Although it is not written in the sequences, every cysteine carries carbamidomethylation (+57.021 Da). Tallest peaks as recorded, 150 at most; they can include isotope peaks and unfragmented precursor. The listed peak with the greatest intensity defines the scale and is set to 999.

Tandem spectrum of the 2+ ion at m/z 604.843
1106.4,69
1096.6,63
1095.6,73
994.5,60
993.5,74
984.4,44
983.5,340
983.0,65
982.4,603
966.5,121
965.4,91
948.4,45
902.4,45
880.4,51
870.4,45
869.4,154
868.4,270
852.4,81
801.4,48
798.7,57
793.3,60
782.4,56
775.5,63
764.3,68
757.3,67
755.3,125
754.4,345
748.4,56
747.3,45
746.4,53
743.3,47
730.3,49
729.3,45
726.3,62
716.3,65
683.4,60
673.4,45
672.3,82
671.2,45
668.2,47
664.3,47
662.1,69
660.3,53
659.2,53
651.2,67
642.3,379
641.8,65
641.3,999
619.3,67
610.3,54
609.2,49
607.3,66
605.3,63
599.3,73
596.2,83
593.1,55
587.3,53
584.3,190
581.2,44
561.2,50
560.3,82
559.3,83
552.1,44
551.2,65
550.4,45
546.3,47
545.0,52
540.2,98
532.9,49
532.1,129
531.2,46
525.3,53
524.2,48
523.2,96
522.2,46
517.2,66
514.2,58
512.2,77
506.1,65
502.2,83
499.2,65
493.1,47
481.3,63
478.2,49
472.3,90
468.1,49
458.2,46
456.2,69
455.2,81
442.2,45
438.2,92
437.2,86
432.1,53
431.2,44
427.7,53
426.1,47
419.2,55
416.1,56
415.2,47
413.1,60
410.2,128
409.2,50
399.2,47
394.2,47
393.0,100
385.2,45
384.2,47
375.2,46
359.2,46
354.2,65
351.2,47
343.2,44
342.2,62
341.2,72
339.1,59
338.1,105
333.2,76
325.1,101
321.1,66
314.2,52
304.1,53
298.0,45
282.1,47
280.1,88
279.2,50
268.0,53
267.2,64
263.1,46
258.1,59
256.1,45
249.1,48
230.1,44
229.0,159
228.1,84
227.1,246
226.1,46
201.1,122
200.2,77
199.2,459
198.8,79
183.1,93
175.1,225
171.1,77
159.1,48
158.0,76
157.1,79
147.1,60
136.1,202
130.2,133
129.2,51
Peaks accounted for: 175.1 = y1, 338.1 = y2, 584.3 = y4, 641.3 = y5, 754.4 = y6, 868.4 = y7, 982.4 = y8, 1095.6 = y9, 227.1 = b2, 341.2 = b3, 455.2 = b4, 157.1 = y1-H2O, 419.2 = y3-H2O, 438.2 = b4-NH3, 607.3 = b6-H2O, 199.2 = a2, 437.2 = y3 or b4-H2O, 136.1 = imm Y, 869.4 = y7+i, 1096.6 = y9+i
Possible identities:
* LLNNIGFVYR (prob. 99%)
Chemical formula: C57H89N15O14
Backbone bonds with an ion: 8 of 9
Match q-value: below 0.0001
Protein match: Tetratricopeptide TPR_2 (Tery_0607, Q118M3)
Neutral mass: 1207.671 Da
Order not fixed by the main ion series: F7-V8

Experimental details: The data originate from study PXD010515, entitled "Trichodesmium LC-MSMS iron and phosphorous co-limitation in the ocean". Species: Trichodesmium erythraeum IMS101. Sample conditions: strain: IMS101. For digestion, trypsin was used. Run on Orbitrap Fusion. Expect fragment mass errors of up to 0.5 m/z.